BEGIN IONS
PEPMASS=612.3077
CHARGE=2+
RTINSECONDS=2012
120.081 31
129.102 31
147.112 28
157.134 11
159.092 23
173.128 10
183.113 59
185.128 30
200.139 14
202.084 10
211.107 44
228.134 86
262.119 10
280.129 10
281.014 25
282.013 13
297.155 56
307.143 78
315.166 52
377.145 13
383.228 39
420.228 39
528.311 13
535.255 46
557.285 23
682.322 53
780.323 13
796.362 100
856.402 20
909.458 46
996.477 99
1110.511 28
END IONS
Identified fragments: 120.081 (Imm-F) | 129.102 (y1-H2O+) | 147.112 (y1+) | 200.139 (a2+) | 202.084 (NS internal) | 211.107 (b2-NH3+) | 228.134 (b2+) | 262.119 (NF internal) | 297.155 (b3-H2O+) | 307.143 (y2+) | 315.166 (b3+) | 377.145 (NFD internal) | 420.228 (y3+) | 535.255 (y4+) | 682.322 (y5+) | 796.362 (y6+) | 909.458 (y7+) | 996.477 (y8+) | 1110.511 (y9+)
Top hit: LNSLNFDLC[Carbamidomethyl]K (almost certain, 99%)
Molecular formula: C53H86N14O17S
Calculated monoisotopic mass: 1222.6016 Da
Precursor mass error: -0.6 ppm
Intensity explained: 75%
Cleavages seen: 9 of 9
Observed mass: 1222.601 Da

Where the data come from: The sample was taken from Toxoplasma gondii RH. Recorded for this sample: strain: RH Δku80 TATi; material: tachyzoites; treatment: biotin; dose: 150 µM; time: 24 h; medium: ED1 medium in human foreskin fibroblasts; extract: streptavidin pulldown. The sample was digested using trypsin. Acquisition was done on Q Exactive.